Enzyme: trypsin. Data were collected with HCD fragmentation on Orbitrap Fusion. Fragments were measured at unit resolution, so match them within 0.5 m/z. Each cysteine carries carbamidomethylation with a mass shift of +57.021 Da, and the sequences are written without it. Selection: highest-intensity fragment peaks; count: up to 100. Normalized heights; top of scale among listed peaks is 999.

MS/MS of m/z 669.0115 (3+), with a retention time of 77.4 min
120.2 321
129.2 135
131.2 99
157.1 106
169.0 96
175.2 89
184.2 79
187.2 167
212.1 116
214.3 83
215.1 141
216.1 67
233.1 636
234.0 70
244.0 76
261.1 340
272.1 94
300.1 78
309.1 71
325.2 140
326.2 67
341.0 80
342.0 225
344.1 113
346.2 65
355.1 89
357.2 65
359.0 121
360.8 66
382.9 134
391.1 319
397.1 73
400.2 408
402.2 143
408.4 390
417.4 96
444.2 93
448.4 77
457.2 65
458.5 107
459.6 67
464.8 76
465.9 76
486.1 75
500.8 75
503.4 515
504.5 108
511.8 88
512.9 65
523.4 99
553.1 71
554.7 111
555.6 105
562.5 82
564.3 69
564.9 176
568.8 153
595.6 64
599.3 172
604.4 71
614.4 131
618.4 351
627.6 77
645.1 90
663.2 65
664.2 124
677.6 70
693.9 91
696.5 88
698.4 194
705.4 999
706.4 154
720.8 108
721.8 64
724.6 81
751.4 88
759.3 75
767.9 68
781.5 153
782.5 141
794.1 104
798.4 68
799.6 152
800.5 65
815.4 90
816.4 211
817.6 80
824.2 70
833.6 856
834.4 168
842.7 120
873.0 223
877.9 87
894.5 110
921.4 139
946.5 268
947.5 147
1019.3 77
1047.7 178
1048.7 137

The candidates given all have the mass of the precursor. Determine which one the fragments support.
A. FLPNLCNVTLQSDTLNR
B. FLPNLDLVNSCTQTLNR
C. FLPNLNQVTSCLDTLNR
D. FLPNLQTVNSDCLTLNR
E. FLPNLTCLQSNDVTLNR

It is A, FLPNLCNVTLQSDTLNR. b and y ions matched: 13 for A, 7 for B, 8 for C, 8 for D and 10 for E.

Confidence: 99%
Explained peaks:
y6 705.4
y7 833.6
a2 233.1
y4 503.4
y5 618.4
b2 261.1
immonium F 120.2
y8 946.5
y15++ 873.0
y9 1047.7
y7 13C 834.4
y6 13C 706.4
y8 13C 947.5
y3 402.2
y9 13C 1048.7
y4 13C 504.5
y1-H2O 157.1
y7++ 417.4
y7-H2O or y14-H2O++ 815.4
y1 175.2
precursor-H2O+++ 663.2